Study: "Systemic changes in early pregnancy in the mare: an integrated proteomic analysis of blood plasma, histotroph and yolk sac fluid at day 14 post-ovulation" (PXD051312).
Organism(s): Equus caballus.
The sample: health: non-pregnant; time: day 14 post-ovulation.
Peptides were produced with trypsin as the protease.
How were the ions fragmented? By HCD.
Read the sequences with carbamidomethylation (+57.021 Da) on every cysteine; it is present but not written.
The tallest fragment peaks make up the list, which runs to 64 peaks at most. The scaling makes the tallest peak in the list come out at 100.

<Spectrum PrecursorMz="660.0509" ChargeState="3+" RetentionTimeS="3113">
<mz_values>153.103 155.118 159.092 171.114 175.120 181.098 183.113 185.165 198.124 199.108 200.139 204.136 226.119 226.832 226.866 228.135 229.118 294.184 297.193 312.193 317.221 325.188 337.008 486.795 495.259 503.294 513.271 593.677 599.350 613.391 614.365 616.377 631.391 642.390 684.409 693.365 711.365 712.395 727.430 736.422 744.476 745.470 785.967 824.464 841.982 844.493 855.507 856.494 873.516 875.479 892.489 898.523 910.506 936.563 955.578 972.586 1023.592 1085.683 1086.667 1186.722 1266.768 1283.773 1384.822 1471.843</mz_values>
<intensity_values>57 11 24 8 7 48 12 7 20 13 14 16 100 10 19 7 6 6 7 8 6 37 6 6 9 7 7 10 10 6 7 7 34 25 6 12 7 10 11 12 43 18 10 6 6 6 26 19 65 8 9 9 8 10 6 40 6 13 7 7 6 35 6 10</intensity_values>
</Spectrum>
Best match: KAPQ[Ammonia-loss]VSTPTLVEIGRTLGK (prob. 0.70) or something else (prob. 0.30)
Fragment ions: 171.114 -> int(IG), 181.098 -> int(TP-H2O), 183.113 -> b2-NH3, 199.108 -> int(TP), 200.139 -> b2, 204.136 -> y2, 229.118 -> int(VE), 294.184 -> int(PTL-H2O), 297.193 -> b3, 312.193 -> int(PTL), 317.221 -> y3, 486.795 -> y9(2+), 593.677 -> y17(3+), 614.365 -> y6-NH3, 631.391 -> y6, 642.390 -> y12(2+), 684.409 -> y13-NH3(2+), 727.430 -> y14-H2O(2+), 736.422 -> y14(2+), 744.476 -> y7, 785.967 -> y15(2+), 855.507 -> y8-H2O, 856.494 -> y8-NH3, 873.516 -> y8, 875.479 -> b9-H2O, 972.586 -> y9, 1085.683 -> y10, 1186.722 -> y11, 1283.773 -> y12, 1384.822 -> y13, 1471.843 -> y14